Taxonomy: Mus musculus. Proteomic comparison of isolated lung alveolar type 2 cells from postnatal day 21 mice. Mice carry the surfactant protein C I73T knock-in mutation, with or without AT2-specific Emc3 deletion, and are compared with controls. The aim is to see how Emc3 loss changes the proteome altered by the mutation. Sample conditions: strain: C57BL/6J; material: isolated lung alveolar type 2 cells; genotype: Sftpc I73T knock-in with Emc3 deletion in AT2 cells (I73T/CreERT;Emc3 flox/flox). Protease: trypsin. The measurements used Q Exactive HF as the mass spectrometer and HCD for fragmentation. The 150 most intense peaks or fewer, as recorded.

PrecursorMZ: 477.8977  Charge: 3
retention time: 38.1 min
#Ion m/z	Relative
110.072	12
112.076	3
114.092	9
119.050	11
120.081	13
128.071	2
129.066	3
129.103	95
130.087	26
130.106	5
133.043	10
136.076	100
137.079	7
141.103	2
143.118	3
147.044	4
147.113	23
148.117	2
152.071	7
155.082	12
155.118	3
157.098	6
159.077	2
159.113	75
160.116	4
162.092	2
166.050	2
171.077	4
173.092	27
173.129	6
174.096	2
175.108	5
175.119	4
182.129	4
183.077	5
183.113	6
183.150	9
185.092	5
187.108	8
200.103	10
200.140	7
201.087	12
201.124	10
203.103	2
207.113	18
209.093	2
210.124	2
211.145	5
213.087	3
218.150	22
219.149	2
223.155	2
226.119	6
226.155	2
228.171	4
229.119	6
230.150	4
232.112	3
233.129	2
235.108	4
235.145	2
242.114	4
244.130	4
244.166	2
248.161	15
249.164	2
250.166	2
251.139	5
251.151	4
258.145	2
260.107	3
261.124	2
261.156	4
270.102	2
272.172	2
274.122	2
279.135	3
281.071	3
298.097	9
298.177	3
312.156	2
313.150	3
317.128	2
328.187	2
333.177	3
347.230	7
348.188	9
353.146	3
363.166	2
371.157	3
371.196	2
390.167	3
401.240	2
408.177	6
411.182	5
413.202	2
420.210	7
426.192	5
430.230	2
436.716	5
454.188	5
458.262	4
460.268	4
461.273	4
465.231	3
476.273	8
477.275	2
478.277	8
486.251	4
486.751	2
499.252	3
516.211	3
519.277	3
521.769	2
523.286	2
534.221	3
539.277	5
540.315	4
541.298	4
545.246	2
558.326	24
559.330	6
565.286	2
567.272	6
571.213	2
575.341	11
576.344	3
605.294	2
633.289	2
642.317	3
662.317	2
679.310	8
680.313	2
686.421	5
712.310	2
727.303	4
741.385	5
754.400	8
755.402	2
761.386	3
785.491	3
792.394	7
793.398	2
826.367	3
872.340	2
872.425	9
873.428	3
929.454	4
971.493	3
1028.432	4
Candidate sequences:
#1 SVGVC[Carbamidomethyl]HLC[Carbamidomethyl]VSDAK (almost certain)
Modifications: carbamidomethylation on C5 and carbamidomethylation on C8 | Chemical formula: C58H98N18O20S2 | Error: +4.6 ppm | Bonds covered: 11 of 12 | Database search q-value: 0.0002 | Species: Mus musculus | Stretches of unproven order: S1-V2
Peaks accounted for: 110.072 -> imm H; 129.103 -> y1-H2O; 130.087 -> y1-NH3; 130.106 -> y1-H2O iso1; 133.043 -> imm C(cam); 147.113 -> y1; 148.117 -> y1 iso1; 159.113 -> a2; 160.116 -> a2 iso1; 187.108 -> b2; 200.140 -> y2-H2O; 201.124 -> y2-NH3; 218.150 -> y2; 226.119 -> b3-H2O; 244.130 -> b3; 251.139 -> y5-H2O^2; 317.128 -> int GVC[Carbamidomethyl]; 333.177 -> y3; 411.182 -> int C[Carbamidomethyl]HL; 420.210 -> y4; 454.188 -> int GVC[Carbamidomethyl]H; 465.231 -> y8^2; 519.277 -> y5; 545.246 -> y9^2; 571.213 -> int C[Carbamidomethyl]HLC[Carbamidomethyl]; 679.310 -> y6; 680.313 -> y6 iso1; 792.394 -> y7; 793.398 -> y7 iso1; 929.454 -> y8
Apparently also in the isolation window: YAQVKPDGTYVKPLSNK [z=4] - 235.108 -> b2; 261.156 -> y2; 348.188 -> y3; 363.166 -> b3; 461.273 -> y4; 558.326 -> y5; 686.421 -> y6; 785.491 -> y7